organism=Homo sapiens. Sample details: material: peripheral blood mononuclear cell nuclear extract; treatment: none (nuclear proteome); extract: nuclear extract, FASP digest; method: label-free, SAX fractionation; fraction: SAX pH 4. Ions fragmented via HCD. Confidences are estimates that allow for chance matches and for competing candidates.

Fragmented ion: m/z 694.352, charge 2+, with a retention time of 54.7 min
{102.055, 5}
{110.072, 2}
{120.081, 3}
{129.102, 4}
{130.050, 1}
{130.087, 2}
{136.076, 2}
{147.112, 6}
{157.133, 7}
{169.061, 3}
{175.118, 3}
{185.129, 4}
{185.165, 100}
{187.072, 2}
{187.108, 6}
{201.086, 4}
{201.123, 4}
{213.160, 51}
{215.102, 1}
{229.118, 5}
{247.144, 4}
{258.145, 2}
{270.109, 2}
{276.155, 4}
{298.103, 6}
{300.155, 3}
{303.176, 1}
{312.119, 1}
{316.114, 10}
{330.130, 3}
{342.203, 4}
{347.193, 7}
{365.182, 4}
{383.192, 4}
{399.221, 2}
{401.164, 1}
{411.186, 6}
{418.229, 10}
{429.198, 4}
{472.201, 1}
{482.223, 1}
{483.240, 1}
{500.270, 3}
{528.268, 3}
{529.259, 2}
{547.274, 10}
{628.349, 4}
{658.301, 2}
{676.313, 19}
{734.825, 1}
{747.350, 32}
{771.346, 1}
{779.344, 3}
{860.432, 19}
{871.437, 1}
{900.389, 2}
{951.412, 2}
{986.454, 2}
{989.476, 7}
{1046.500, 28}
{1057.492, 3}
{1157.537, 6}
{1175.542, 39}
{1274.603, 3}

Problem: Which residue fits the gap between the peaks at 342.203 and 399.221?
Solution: The match is glycine (G): gap 57.018, residue mass 57.021.

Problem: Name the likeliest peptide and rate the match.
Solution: LVEGEIAEEAAEK
Confidence: secure
Other candidates: none

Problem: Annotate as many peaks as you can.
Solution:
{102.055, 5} [immonium E]
{110.072, 2} [unknown]
{120.081, 3} [unknown]
{129.102, 4} [y1-H2O]
{130.050, 1} [unknown]
{130.087, 2} [y1-NH3]
{136.076, 2} [unknown]
{147.112, 6} [y1]
{157.133, 7} [internal IA-CO]
{169.061, 3} [internal EG-H2O]
{175.118, 3} [unknown]
{185.129, 4} [internal IA]
{185.165, 100} [a2]
{187.072, 2} [internal EG]
{187.108, 6} [unknown]
{201.086, 4} [internal AE]
{201.123, 4} [internal VE-CO]
{213.160, 51} [b2]
{215.102, 1} [unknown]
{229.118, 5} [internal VE]
{247.144, 4} [unknown]
{258.145, 2} [y2-H2O]
{270.109, 2} [unknown]
{276.155, 4} [y2]
{298.103, 6} [internal EGE-H2O]
{300.155, 3} [internal GEI]
{303.176, 1} [unknown]
{312.119, 1} [internal AEE-H2O]
{316.114, 10} [internal EGE]
{330.130, 3} [internal AEE]
{342.203, 4} [b3]
{347.193, 7} [y3]
{365.182, 4} [unknown]
{383.192, 4} [unknown]
{399.221, 2} [b4]
{401.164, 1} [internal AEEA]
{411.186, 6} [unknown]
{418.229, 10} [y4]
{429.198, 4} [internal EGEI]
{472.201, 1} [unknown]
{482.223, 1} [unknown]
{483.240, 1} [unknown]
{500.270, 3} [a5]
{528.268, 3} [b5]
{529.259, 2} [y5-H2O]
{547.274, 10} [y5]
{628.349, 4} [unknown]
{658.301, 2} [y6-H2O]
{676.313, 19} [y6]
{734.825, 1} [unknown]
{747.350, 32} [y7]
{771.346, 1} [unknown]
{779.344, 3} [unknown]
{860.432, 19} [y8]
{871.437, 1} [unknown]
{900.389, 2} [unknown]
{951.412, 2} [unknown]
{986.454, 2} [unknown]
{989.476, 7} [y9]
{1046.500, 28} [y10]
{1057.492, 3} [unknown]
{1157.537, 6} [y11-H2O]
{1175.542, 39} [y11]
{1274.603, 3} [y12]

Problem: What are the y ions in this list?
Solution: y1, y2, y3, y4, y5, y6, y7, y8, y9, y10, y11 and y12.

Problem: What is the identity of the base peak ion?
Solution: What appears at m/z 185.165 is a2, namely the first 2 residues (LV), charge 1+, minus CO.